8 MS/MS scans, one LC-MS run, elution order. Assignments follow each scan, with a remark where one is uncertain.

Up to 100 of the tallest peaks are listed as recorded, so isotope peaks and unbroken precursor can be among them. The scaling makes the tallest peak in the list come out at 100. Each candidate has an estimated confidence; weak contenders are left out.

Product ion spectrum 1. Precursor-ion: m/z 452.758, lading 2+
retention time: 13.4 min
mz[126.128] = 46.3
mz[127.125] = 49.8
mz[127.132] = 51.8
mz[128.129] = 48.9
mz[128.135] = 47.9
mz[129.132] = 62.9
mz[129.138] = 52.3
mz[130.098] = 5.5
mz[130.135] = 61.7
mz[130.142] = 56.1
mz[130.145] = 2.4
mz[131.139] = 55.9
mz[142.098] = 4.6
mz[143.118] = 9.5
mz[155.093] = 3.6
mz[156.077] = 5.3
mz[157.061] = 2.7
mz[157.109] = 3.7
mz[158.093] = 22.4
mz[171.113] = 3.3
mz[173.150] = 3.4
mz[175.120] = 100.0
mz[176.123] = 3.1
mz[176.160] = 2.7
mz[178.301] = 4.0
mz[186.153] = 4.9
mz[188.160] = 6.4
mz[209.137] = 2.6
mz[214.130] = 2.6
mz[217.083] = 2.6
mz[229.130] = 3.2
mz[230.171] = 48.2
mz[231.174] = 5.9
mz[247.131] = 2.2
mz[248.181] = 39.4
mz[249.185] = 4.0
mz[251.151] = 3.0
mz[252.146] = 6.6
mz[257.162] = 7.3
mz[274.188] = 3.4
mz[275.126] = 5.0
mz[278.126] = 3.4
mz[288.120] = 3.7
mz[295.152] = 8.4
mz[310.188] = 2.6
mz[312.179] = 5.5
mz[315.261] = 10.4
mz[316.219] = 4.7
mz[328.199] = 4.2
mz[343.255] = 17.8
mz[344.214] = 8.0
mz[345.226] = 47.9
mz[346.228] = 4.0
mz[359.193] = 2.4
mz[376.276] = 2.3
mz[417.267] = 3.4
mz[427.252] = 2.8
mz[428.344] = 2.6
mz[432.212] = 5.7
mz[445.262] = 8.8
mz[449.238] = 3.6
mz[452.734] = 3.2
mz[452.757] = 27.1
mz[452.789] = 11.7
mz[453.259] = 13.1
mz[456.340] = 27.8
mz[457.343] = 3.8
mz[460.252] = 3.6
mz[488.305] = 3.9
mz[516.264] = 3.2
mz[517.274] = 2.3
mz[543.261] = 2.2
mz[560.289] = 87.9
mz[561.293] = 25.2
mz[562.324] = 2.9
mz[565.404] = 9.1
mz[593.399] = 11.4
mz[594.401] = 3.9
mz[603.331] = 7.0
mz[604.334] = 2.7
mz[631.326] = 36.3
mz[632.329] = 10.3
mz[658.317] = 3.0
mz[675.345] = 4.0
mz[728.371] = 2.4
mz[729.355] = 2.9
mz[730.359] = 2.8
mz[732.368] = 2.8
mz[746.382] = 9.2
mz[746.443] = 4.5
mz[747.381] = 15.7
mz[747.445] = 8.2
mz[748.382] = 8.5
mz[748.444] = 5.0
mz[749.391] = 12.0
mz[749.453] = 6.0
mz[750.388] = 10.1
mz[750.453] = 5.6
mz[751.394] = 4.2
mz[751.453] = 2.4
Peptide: unassigned
Neutral mass: 903.501 Da

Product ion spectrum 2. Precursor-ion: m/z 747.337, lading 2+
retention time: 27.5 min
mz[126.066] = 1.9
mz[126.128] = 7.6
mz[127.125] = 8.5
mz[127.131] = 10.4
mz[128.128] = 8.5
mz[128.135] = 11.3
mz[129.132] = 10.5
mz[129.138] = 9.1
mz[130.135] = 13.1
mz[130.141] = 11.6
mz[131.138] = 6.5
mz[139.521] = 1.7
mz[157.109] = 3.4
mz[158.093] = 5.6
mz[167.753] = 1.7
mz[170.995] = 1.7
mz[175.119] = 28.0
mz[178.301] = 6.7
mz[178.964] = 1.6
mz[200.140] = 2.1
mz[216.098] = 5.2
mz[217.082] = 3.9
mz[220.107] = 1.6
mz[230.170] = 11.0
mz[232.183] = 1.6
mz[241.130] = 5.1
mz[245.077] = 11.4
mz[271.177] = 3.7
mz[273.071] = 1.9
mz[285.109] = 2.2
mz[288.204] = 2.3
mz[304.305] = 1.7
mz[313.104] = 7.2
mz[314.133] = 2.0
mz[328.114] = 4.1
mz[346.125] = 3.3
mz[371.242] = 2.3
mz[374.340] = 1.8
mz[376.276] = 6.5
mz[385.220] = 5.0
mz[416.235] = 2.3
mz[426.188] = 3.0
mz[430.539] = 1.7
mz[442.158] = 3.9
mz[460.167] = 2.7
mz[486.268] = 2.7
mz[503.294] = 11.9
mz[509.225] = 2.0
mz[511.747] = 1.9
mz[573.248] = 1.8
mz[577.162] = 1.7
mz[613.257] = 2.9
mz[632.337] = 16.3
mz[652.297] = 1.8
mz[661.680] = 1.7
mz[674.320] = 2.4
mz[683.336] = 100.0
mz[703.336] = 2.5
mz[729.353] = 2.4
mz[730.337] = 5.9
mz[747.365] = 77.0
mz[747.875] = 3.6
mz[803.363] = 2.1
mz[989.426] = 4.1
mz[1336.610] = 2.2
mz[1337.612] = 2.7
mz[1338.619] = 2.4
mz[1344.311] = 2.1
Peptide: not identified
Neutral mass: 1492.659 Da

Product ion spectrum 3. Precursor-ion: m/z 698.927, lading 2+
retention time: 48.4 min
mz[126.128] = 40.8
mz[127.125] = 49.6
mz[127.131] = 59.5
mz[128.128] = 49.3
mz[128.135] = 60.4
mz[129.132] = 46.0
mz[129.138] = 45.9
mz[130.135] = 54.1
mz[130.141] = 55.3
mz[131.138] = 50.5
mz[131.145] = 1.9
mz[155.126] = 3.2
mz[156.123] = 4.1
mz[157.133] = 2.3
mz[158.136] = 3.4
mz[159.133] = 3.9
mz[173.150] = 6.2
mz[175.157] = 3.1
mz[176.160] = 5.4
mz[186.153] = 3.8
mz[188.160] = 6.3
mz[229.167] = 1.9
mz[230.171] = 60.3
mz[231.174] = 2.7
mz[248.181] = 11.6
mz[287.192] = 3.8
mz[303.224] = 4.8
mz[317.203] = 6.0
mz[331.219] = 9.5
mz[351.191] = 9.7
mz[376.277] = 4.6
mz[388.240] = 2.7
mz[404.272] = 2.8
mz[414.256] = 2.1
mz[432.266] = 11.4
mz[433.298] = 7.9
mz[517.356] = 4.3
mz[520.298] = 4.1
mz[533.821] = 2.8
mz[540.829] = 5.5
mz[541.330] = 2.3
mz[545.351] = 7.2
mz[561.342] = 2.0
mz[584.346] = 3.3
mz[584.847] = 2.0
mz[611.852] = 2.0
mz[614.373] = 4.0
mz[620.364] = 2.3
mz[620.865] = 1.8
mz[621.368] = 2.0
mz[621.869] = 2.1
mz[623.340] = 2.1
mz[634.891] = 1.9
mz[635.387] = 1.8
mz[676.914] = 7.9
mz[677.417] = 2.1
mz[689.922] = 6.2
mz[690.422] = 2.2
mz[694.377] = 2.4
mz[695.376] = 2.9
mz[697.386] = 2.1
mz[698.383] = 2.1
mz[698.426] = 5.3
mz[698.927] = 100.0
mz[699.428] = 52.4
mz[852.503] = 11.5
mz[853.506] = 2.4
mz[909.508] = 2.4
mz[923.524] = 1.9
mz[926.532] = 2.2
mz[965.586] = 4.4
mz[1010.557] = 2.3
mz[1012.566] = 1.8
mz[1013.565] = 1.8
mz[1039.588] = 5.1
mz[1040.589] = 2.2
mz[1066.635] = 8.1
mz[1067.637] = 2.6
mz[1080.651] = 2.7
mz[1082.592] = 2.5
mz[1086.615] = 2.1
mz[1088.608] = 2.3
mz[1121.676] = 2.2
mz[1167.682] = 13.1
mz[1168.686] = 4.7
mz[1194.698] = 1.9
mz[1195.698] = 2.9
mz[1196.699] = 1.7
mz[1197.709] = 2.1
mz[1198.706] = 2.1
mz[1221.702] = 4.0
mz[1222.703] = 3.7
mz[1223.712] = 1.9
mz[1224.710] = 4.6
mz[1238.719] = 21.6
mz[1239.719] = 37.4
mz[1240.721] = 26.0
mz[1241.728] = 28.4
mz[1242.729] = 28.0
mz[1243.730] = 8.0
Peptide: no reliable match
Neutral mass: 1395.839 Da

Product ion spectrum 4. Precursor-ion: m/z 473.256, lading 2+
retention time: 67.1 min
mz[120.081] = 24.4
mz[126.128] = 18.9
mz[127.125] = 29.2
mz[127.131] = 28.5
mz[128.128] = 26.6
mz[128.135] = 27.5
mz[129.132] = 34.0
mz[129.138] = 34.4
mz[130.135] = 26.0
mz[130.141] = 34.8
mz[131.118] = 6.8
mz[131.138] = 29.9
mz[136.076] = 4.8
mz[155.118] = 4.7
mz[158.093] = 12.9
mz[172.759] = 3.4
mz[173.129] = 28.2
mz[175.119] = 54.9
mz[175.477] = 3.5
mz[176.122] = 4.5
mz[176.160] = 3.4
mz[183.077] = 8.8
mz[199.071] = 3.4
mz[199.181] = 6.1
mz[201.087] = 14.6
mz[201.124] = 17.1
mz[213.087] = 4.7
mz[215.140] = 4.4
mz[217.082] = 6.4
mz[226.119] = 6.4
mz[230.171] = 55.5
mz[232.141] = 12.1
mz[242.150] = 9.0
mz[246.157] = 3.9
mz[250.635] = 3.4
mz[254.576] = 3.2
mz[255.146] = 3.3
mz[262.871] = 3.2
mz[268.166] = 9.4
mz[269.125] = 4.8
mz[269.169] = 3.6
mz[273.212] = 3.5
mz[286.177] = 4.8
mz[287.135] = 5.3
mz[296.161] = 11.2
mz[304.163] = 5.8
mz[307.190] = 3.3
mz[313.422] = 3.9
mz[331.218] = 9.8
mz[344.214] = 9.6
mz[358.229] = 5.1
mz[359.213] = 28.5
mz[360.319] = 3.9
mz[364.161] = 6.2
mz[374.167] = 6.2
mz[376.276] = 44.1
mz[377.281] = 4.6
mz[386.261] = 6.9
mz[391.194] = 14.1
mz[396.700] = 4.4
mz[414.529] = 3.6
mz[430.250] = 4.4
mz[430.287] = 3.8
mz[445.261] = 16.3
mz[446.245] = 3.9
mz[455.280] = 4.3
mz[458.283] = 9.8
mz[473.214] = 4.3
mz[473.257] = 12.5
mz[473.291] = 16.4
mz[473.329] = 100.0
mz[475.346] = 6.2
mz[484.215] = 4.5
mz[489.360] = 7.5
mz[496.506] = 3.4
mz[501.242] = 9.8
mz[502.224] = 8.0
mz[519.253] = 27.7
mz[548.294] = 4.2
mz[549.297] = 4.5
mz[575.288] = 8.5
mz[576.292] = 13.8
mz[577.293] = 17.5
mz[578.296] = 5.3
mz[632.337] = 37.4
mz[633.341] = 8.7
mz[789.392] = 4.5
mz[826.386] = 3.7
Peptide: (ac)-ASLLQSER
Confidence: 95%
Lower-ranked matches: none found
Cleavages seen: 6 of 7; Neutral mass: 944.497 Da; Order not fixed by the main ion series: A1-S2
Marked peaks: 175.119 = y1+ | 632.337 = y5+ | 130.141 = reporter | 129.138 = reporter | 129.132 = reporter | 131.138 = reporter | 127.125 = reporter | 127.131 = reporter | 519.253 = y4+ | 128.135 = reporter | 128.128 = reporter | 130.135 = reporter | 126.128 = reporter | 201.087 = b2+ | 391.194 = y3+ | 158.093 = y1-NH3+ | 473.257 = parent++ | 296.161 = b3-H2O+ | 501.242 = y4-H2O+ | 183.077 = b2-H2O+ | 633.341 = y5+ M+1 | 502.224 = y4-NH3+ | 374.167 = y3-NH3+ | 304.163 = y2+ | 287.135 = y2-NH3+ | 286.177 = a3+ | 176.122 = y1+ M+1

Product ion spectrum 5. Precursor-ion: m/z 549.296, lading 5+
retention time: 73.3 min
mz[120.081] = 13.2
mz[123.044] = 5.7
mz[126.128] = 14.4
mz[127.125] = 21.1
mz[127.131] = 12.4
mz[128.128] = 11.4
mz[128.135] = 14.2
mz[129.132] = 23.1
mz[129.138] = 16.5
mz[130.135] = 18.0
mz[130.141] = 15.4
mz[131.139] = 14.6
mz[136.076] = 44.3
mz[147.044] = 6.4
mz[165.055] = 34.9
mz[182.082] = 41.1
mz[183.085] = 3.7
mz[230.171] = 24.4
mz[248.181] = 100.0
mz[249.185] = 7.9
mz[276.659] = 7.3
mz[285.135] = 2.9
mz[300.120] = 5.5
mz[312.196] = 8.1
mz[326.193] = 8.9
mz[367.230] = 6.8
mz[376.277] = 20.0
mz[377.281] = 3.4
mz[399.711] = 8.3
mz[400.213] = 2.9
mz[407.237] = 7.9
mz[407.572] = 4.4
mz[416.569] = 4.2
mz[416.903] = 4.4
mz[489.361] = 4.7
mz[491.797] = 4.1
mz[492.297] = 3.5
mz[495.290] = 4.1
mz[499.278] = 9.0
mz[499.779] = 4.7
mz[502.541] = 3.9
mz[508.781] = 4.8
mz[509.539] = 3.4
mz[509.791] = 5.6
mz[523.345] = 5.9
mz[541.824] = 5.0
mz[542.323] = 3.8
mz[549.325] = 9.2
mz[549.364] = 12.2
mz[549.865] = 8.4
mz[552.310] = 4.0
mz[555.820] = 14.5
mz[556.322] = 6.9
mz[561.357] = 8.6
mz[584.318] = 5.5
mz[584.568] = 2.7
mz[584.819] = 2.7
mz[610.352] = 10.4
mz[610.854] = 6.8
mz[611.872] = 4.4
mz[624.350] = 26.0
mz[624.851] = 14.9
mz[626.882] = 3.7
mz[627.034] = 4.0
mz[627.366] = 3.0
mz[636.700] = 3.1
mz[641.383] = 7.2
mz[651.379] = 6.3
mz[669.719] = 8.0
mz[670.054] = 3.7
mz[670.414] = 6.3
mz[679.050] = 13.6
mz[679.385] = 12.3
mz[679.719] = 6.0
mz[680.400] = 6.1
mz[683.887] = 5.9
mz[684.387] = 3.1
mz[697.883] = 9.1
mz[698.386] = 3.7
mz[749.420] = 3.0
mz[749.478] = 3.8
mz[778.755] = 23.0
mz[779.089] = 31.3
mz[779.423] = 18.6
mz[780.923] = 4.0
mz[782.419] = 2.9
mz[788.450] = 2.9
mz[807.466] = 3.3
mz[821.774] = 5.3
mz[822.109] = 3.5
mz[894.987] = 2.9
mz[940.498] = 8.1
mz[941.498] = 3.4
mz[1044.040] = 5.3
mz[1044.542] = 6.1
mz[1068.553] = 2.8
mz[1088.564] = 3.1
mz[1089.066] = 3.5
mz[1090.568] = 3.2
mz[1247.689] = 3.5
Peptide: unassigned
Neutral mass: 2741.444 Da

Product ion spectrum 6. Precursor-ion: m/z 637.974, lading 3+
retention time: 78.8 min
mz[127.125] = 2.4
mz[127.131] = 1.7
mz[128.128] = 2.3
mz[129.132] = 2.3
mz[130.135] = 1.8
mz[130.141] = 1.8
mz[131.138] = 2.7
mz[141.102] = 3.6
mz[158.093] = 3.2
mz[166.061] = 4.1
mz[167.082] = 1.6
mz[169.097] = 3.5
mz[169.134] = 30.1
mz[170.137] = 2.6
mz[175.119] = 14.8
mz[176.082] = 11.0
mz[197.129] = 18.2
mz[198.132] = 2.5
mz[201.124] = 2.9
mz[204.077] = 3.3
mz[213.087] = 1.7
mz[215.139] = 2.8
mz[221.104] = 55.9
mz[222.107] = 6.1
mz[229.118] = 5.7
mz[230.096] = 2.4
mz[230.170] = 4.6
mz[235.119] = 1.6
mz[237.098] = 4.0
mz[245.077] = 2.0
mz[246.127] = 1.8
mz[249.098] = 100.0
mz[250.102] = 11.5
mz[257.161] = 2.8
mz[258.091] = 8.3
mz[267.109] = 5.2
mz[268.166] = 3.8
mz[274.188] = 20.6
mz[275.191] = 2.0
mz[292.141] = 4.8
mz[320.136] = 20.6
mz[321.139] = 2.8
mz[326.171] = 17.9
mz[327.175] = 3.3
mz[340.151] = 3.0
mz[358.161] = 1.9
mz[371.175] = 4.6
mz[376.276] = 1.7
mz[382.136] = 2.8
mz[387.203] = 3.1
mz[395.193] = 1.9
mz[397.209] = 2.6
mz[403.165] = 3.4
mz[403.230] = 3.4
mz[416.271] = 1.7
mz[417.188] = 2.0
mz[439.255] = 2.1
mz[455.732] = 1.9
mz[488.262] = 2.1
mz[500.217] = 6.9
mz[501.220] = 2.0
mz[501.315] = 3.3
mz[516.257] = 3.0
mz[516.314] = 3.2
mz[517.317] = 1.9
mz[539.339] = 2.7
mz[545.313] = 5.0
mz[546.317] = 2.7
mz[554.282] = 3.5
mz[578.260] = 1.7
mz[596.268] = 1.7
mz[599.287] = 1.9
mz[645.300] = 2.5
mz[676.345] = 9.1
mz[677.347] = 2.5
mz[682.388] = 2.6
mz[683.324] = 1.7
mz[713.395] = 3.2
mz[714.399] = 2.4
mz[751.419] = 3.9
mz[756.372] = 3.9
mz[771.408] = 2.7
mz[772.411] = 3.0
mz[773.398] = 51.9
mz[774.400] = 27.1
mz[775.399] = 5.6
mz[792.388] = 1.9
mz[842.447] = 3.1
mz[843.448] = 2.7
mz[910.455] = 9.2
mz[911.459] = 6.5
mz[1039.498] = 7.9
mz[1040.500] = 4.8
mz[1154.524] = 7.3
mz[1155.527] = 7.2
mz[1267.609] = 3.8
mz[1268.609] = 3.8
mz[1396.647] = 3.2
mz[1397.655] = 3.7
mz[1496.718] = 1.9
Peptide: no confident match
Neutral mass: 1910.900 Da

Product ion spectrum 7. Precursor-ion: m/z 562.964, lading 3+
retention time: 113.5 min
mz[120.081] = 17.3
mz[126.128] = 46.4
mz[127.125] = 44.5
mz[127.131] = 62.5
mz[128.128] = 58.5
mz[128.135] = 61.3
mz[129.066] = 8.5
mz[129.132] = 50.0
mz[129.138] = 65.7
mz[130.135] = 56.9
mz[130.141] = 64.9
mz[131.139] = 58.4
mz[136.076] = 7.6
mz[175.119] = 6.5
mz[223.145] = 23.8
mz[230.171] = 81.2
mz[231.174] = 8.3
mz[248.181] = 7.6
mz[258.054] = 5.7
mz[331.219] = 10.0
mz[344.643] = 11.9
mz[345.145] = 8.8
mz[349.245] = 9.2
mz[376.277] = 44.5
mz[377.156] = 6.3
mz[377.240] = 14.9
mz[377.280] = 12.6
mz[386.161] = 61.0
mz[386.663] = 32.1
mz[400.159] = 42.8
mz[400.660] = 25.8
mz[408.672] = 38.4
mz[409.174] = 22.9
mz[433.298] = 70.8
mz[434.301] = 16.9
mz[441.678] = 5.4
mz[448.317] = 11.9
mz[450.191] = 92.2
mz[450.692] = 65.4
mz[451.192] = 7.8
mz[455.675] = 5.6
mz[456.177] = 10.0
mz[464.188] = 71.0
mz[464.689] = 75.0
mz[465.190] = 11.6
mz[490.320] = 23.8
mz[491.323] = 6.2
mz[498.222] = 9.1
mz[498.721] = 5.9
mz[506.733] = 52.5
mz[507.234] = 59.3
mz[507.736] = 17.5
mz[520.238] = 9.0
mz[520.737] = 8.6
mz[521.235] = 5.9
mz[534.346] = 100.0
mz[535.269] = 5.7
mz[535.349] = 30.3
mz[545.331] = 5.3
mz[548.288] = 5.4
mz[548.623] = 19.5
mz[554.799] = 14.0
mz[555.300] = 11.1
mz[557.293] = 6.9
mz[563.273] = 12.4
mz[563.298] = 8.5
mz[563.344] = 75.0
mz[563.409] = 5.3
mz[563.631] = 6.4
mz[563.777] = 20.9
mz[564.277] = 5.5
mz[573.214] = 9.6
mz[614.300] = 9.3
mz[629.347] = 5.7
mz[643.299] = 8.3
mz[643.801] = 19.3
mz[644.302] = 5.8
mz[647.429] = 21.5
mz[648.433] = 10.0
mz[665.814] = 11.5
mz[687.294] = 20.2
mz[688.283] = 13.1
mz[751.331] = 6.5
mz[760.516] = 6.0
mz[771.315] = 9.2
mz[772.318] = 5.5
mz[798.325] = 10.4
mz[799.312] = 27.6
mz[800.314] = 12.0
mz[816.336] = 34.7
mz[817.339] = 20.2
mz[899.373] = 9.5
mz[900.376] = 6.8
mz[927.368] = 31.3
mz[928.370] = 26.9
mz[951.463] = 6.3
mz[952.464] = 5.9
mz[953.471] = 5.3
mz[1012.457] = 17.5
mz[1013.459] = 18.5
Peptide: none found
Neutral mass: 1685.870 Da

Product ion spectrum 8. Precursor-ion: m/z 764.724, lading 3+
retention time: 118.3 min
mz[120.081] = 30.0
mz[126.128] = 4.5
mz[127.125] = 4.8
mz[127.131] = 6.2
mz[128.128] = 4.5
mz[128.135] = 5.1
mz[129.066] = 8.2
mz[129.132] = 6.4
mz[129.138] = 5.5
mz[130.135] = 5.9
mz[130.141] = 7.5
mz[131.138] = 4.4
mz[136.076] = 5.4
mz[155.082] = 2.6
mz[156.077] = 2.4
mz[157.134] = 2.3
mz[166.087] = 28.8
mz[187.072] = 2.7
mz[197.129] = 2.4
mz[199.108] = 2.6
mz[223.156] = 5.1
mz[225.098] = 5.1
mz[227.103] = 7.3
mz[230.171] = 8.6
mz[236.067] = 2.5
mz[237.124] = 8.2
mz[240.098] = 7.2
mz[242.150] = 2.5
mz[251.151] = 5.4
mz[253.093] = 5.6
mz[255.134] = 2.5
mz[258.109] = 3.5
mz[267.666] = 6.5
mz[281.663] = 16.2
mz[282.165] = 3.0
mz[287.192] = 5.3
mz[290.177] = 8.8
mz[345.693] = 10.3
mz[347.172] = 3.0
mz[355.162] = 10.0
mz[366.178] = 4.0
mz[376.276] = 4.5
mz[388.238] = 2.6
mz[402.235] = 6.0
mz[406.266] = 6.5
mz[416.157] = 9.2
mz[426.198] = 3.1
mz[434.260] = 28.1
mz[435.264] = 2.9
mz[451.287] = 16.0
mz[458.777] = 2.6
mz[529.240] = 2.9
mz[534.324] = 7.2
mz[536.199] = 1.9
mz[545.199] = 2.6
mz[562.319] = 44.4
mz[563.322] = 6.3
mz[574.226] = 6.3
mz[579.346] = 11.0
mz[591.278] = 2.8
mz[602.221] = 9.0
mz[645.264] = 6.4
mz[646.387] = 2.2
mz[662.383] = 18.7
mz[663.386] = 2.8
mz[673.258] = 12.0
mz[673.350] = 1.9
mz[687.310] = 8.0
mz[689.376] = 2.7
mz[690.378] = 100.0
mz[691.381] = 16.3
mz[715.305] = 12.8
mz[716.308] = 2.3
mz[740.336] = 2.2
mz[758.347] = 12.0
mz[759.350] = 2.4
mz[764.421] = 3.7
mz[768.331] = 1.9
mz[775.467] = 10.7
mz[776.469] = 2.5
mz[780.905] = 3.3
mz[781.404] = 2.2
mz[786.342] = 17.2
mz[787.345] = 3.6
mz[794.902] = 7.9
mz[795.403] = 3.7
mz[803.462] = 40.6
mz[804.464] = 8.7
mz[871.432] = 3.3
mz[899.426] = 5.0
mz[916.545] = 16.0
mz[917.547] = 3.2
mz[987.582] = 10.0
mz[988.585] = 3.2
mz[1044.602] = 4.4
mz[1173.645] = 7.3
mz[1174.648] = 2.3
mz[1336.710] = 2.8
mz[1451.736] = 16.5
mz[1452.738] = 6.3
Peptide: no reliable match
Neutral mass: 2291.150 Da

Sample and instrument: The sample was taken from Mus musculus. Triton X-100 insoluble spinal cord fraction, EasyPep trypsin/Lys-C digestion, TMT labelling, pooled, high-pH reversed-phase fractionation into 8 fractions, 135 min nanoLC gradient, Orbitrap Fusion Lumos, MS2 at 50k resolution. Conditions of this sample: material: spinal cord, Triton X-100 insoluble fraction; extract: 0.5% Triton X-100 insoluble fraction. Digest: trypsin. Source instrument: Orbitrap Fusion Lumos.